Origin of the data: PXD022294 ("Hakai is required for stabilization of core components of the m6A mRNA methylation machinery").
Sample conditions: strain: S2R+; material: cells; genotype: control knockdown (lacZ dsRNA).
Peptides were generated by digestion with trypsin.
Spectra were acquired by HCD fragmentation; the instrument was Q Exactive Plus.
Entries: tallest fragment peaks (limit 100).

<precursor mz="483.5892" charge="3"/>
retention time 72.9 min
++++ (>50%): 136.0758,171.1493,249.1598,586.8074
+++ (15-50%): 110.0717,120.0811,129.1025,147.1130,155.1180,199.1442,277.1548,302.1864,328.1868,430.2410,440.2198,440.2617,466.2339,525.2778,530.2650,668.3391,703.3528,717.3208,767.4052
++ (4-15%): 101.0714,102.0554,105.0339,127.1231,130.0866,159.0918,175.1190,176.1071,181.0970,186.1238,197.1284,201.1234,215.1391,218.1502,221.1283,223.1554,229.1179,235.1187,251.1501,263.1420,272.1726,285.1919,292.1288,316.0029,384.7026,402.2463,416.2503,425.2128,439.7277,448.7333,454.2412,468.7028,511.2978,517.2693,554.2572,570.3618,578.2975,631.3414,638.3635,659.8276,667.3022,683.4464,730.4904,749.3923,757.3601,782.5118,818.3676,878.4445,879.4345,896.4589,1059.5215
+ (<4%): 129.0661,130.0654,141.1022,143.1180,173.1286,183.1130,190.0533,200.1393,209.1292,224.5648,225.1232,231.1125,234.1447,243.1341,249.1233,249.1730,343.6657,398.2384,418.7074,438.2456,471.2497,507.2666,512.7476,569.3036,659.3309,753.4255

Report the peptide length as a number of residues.
It has 12 residues.

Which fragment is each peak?
y1: 147.1130
y2: 218.1502
y4: 416.2503
y6: 631.3414
y7++: 384.7026
y8: 896.4589
y8++: 448.7333
y9: 1059.5215
y9++: 530.2650
y10++: 586.8074
y11++: 668.3391
b2: 277.1548
y1-H2O: 129.1025
y1-NH3: 130.0866
y2-H2O: 200.1393
y2-NH3: 201.1234
y4-H2O: 398.2384
y8-H2O: 878.4445
y8-NH3: 879.4345
y8-H2O++: 439.7277
y8-NH3++: 440.2198
y10-NH3++: 578.2975
y11-H2O++: 659.3309
y11-NH3++: 659.8276
a2: 249.1598
int. YQ: 292.1288
Q immonium: 101.0714
H immonium: 110.0717
Y immonium: 136.0758

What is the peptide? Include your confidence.
IYLYQHNTPTAK
How sure: confident, 99%
Other candidates: none in contention

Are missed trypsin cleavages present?
No site was missed.

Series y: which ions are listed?
y1, y2, y4, y6, y7, y8, y9, y10 and y11.

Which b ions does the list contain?
b2.